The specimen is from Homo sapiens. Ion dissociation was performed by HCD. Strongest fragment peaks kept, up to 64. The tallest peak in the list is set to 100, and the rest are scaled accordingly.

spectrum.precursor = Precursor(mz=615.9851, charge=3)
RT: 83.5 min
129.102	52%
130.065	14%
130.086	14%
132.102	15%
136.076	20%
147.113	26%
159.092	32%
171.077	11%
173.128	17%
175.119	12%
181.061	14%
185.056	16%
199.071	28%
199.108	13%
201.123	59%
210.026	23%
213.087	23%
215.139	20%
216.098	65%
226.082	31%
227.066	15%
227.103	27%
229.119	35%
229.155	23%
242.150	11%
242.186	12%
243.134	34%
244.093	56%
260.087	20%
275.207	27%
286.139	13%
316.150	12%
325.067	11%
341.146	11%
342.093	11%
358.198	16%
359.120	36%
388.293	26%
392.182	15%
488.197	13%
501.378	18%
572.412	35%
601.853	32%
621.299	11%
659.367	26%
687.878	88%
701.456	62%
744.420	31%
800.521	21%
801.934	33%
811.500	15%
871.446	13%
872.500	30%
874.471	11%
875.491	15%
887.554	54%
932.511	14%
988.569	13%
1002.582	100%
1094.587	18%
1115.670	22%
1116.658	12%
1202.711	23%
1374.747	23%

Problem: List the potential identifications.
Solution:
  NEDLGDSLDSVEALLKK [99%]

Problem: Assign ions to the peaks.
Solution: 1002.582: y9, 687.878: y13(2+), 216.098: a2, 701.456: y6, 201.123: internal SL, 244.093: b2, 887.554: y8, 129.102: y1-H2O, 359.120: b3, 229.119: internal DL, 572.412: y5, 801.934: y15(2+), 601.853: y11(2+), 226.082: b2-H2O, 744.420: y14(2+), 275.207: y2, 388.293: y3, 147.113: y1, 659.367: y12(2+), 1374.747: y13, 1115.670: y10, 800.521: y7, 260.087: internal GDS, 501.378: y4, 173.128: internal SL-CO, 227.066: b2-NH3, 130.086: y1-NH3, 286.139: internal DLG, 242.186: internal LK, 316.150: internal DSL, 342.093: b3-NH3

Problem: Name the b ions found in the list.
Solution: b2 and b3.

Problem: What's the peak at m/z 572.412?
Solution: The ion observed at m/z 572.412 is y5. It represents the last 5 residues (ALLKK), charge 1+.